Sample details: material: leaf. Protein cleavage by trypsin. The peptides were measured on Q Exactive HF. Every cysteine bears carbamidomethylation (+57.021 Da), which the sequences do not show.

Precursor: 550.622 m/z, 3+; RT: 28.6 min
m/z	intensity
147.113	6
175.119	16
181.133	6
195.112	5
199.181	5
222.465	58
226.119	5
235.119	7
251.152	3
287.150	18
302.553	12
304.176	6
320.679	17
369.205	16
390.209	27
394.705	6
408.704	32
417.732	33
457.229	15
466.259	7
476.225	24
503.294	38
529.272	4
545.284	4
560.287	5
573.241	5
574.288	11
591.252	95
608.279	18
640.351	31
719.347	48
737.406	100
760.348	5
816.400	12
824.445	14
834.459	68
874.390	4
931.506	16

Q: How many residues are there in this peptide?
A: Residue count: 15.

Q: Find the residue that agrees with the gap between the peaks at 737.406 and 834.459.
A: The difference is 97.053, which corresponds to proline (P), residue mass 97.053.

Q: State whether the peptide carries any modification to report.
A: None.

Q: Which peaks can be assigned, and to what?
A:
175.119 y1 +R
390.209 y4 +GAS
503.294 y5 +L
640.351 y6 +H
320.679 y6²⁺
737.406 y7 +P
369.205 y7²⁺
834.459 y8 +P
417.732 y8²⁺
931.506 y9 +P
466.259 y9²⁺
304.176 b2 +FR
476.225 b4 +GD
591.252 b5 +D
719.347 b6 +K
816.400 b7 +P
408.704 b7²⁺
457.229 b8²⁺ +P
574.288 b10²⁺ +PH
287.150 b2-NH3
573.241 b5-H2O
195.112 internal PP
235.119 internal PH
251.152 internal HL

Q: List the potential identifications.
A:
1. FRGDDKPPPHLGASR 99%

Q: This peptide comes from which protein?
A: Guanosine nucleotide diphosphate dissociation inhibitor (KK1_021077, A0A151UC16), residues 55 to 69.

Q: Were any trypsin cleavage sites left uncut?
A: 1 missed: after R2.

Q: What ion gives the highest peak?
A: m/z 737.406: y7, the last 7 residues (PHLGASR), charge 1+.

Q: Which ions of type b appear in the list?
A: b2, b4, b5, b6, b7, b8 and b10.